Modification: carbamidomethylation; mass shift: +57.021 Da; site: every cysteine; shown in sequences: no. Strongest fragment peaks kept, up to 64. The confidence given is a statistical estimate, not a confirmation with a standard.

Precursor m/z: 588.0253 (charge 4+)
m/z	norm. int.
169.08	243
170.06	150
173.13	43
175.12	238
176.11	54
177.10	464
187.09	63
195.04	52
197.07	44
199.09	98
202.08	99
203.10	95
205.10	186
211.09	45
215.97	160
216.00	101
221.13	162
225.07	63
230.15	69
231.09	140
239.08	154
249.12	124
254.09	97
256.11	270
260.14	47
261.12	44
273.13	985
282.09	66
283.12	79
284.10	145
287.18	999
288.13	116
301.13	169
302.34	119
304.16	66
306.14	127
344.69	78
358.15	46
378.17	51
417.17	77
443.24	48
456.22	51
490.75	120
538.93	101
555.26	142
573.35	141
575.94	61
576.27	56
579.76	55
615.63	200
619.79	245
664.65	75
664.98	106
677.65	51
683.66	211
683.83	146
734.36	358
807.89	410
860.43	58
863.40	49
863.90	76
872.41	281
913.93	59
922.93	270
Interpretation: NWGFTEFTKEEYEDLRER (near certain)
PTMs: none; Molecular formula: C105H149N27O35; Calculated mass: 2348.0709 Da; Precursor mass error: +0.5 ppm; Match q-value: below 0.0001; Protein: LSU ribosomal protein L10AE (QR46_4208, A0A132NP80); Order not shown by the fragments: N1-W2, Y12-E13, L15-R16
Marked peaks:
ion	m/z
y(1)	175.12
int GF-CO	177.10
int TE-CO	203.10
int GF	205.10
int FT-CO	221.13
int TK	230.15
int TE	231.09
int FT	249.12
a(2)	273.13
b(2)-H2O	283.12
b(2)-NH3	284.10
y(4)++	287.18
int GFT-H2O	288.13
b(2)	301.13
y(2)	304.16
int GFT	306.14
y(5)++	344.69
b(3)	358.15
y(3)-NH3	443.24
y(10)+++	456.22
y(7)++	490.75
y(12)+++	538.93
y(8)++	555.26
y(4)	573.35
y(14)+++	615.63
y(9)++	619.79
y(15)+++	664.65
y(15)+++ M+1	664.98
y(16)+++	683.66
y(10)++	683.83
y(11)++	734.36
y(12)++	807.89
y(13)-H2O++	863.40
y(13)-NH3++	863.90
y(13)++	872.41
y(14)-H2O++	913.93
y(14)++	922.93

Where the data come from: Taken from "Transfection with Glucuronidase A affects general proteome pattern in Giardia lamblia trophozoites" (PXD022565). This one is from Giardia duodenalis assemblage B. The sample: strain: WBC6; material: trophozoites; genotype: wild type (untransfected); medium: modified TYI-S-33. The digestion used trypsin. The instrument in this experiment was Q Exactive HF; ions were fragmented by HCD.